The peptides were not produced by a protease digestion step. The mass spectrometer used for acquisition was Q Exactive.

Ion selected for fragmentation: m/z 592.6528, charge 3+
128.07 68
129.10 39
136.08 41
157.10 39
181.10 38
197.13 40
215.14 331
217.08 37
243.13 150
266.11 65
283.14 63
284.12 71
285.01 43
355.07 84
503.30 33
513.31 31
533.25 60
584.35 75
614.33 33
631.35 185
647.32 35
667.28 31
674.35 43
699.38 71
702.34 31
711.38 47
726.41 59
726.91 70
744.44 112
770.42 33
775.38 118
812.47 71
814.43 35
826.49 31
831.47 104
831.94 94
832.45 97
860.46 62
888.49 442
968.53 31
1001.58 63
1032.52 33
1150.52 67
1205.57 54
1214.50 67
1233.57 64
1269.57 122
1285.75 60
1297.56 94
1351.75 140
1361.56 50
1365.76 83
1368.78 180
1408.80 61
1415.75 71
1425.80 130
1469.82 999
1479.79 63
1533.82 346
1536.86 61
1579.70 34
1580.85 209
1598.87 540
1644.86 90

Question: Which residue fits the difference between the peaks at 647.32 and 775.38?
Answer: They sit 128.06 apart, and that matches glutamine (Q) (residue mass 128.06).

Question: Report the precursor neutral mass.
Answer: The m/z less the proton mass (1.00728), all multiplied by 3, is 1774.937 Da.

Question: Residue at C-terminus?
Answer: The residue is threonine (T).

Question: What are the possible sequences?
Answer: LETM[Oxidation]RQLGSLQRLNT (99%)

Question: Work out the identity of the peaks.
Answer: a2 (215.14), y2-17 (217.08), b2 (243.13), y4 (503.30), TM[Oxidation]RQ internal (533.25), y5-17 (614.33), y5 (631.35), b5 (647.32), b6-64 (711.38), y6 (744.44), b6 (775.38), y7 (831.47), y14^2 (831.94), y8 (888.49), y9 (1001.58), b9 (1032.52), y11 (1285.75), b12-64 (1365.76), y12-64 (1368.78), y12-17 (1415.75), y13-64 (1469.82), y13 (1533.82), y14-64 (1598.87), y14-18 (1644.86)

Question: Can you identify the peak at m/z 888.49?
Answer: Assignment for m/z 888.49: y8, i.e. the last 8 residues (GSLQRLNT), charge 1+.